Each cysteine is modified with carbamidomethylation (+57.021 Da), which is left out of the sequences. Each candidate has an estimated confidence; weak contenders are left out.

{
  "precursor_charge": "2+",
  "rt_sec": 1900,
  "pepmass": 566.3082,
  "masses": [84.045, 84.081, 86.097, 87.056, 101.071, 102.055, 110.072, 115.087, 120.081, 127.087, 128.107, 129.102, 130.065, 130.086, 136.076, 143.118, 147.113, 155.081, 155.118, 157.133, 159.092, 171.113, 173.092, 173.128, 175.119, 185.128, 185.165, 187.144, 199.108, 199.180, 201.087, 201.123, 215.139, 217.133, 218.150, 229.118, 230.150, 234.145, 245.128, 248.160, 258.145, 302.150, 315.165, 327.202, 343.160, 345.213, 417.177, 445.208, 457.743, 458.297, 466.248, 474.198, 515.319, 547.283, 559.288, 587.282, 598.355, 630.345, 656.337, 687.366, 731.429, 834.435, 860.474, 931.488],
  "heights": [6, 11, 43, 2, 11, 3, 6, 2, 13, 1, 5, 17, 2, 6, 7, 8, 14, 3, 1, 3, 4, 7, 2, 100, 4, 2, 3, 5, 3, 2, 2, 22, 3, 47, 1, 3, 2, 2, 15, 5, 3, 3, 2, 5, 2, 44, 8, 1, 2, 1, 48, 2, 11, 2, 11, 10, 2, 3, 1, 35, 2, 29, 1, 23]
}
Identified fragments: y1 +K = 147.11, y2 +T = 248.16, y3 +P = 345.21, y4 +L = 458.30, y5 +G = 515.32, y6 +D = 630.35, y7 +G = 687.37, y8 +F = 834.44, y9 +P = 931.49, y9^2 = 466.25, b2 +TV = 201.12, y1-H2O = 129.10, y1-NH3 = 130.09, y2-H2O = 230.15, y3-H2O = 327.20, a2 = 173.13, internal GL-CO = 143.12, internal GL = 171.11, internal PT = 199.11, internal PF-CO = 217.13, internal PF = 245.13, internal PFG = 302.15, internal GDGL = 343.16, internal PFGD = 417.18, internal PFGDG = 474.20, internal PFGDGL = 587.28, K-NH3 immonium = 84.08, L/I immonium = 86.10, F immonium = 120.08
Assignment: TVPFGDGLPTK (confidence 99%)
PTMs: none
Theoretical neutral mass: 1130.5972 Da
Precursor error: +4.1 ppm
Share of listed intensity explained: 83%
Bond coverage: 9 of 10
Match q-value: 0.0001
Neutral mass: 1130.602 Da

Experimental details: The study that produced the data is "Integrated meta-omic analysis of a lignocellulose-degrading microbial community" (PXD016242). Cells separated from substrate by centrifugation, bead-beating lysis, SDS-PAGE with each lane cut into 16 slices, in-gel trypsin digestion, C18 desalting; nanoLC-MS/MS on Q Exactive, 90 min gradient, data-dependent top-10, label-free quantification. Experimental condition: organism: SEM1b microbial consortium (Ruminiclostridium thermocellum, Coprothermobacter proteolyticus, Methanothermobacter thermautotrophicus and others); material: cells from culture; medium: spruce cellulose medium; time: 23 h. Digested with trypsin. How were the spectra acquired? On Q Exactive, using HCD.